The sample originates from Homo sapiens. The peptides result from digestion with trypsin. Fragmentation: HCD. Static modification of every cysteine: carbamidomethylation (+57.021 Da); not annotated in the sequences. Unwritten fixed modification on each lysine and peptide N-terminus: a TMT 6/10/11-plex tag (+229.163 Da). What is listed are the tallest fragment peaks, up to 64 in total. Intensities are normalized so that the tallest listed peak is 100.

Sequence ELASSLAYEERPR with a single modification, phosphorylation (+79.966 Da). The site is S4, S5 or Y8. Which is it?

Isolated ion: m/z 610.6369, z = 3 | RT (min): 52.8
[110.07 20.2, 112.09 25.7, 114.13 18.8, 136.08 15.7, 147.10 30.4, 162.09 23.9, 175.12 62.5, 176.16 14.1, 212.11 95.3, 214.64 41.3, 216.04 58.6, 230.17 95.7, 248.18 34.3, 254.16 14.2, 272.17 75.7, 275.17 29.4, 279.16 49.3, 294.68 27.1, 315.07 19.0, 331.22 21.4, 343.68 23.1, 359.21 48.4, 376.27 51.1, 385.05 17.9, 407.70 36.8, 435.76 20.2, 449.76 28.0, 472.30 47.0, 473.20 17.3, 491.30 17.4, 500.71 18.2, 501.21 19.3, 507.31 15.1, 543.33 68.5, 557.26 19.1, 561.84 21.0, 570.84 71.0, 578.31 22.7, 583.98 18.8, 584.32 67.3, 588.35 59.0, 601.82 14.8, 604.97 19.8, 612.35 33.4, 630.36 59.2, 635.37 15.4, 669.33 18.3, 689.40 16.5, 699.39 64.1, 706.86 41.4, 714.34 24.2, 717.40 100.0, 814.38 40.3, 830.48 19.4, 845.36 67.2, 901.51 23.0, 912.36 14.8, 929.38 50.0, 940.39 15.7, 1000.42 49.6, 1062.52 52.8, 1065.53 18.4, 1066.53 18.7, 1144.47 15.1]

What is seen for b5 at 717.40, y6 at 929.38 and y7 at 1000.42 fits Y8 and does not fit S5. Agreement with b4 at 630.36, b5 at 717.40 and y6 at 929.38 is found for Y8 but not for S4. ELASSLAY(+79.97)EERPR, modified at Y8.

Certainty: secure
Peak annotations: {"112.09": "immonium R-NH3", "136.08": "immonium Y", "175.12": "y1", "214.64": "y3²⁺", "216.04": "immonium Y(ph)", "230.17": "intact tag", "254.16": "y2-H2O", "272.17": "y2", "279.16": "y4²⁺", "315.07": "int(AY(+79.97))", "331.22": "a1", "343.68": "y5²⁺", "359.21": "b1", "472.30": "b2", "500.71": "y7²⁺", "501.21": "y7²⁺ 13C", "543.33": "b3", "557.26": "y8²⁺", "604.97": "p-NH3³⁺", "612.35": "b4-H2O", "630.36": "b4", "669.33": "y5-NH3", "689.40": "a5", "699.39": "b5-H2O", "717.40": "b5", "830.48": "b6", "901.51": "b7", "912.36": "y6-NH3", "929.38": "y6", "1000.42": "y7"}